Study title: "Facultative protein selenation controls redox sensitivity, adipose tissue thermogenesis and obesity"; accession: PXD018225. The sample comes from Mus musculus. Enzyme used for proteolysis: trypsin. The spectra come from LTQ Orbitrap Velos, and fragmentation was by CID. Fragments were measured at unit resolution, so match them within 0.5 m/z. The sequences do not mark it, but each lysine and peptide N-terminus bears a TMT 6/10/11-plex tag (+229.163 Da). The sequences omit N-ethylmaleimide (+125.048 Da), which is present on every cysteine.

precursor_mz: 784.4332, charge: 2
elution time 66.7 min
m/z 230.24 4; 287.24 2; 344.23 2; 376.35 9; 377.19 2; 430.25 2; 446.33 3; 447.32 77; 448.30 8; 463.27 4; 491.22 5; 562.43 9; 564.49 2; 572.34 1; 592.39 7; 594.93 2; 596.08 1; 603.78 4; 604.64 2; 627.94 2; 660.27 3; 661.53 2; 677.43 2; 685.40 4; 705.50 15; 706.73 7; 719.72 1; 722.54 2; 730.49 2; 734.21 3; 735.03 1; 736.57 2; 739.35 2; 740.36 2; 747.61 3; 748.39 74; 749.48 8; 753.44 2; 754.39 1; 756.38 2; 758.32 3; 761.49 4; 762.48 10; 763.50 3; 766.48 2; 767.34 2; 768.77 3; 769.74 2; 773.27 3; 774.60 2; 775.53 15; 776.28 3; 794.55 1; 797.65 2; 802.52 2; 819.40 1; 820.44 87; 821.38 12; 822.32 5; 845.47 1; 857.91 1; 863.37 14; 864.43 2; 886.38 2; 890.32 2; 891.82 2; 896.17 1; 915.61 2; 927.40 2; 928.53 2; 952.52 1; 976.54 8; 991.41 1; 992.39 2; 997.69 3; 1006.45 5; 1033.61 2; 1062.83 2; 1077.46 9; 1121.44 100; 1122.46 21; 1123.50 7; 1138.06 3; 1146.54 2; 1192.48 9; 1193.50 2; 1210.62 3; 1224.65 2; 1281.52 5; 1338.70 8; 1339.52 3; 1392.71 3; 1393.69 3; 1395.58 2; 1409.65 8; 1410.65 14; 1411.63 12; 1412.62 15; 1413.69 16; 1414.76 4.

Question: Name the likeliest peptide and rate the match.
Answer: GGFTLDWDAK
Conf.: very strong
Alternatives: nothing close

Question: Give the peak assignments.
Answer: 287.24 = b1 | 376.35 = y1 | 377.19 = y1 isotope | 447.32 = y2 | 448.30 = y2 isotope | 463.27 = a3 | 491.22 = b3 | 562.43 = y3 | 592.39 = b4 | 677.43 = a5 | 705.50 = b5 | 748.39 = y4 | 749.48 = y4 isotope | 775.53 = prec-H2O++ | 820.44 = b6 | 821.38 = b6 isotope | 863.37 = y5 | 864.43 = y5 isotope | 976.54 = y6 | 1006.45 = b7 | 1077.46 = y7 | 1121.44 = b8 | 1122.46 = b8 isotope | 1192.48 = b9 | 1193.50 = b9 isotope | 1224.65 = y8 | 1281.52 = y9

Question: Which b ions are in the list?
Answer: b1, b3, b4, b5, b6, b7, b8 and b9.

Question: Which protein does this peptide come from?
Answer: FAD-dependent oxidoreductase domain-containing protein 1 (Foxred1, Q3TQB2), residues 24 to 33.

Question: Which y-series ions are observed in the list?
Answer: y1, y2, y3, y4, y5, y6, y7, y8 and y9.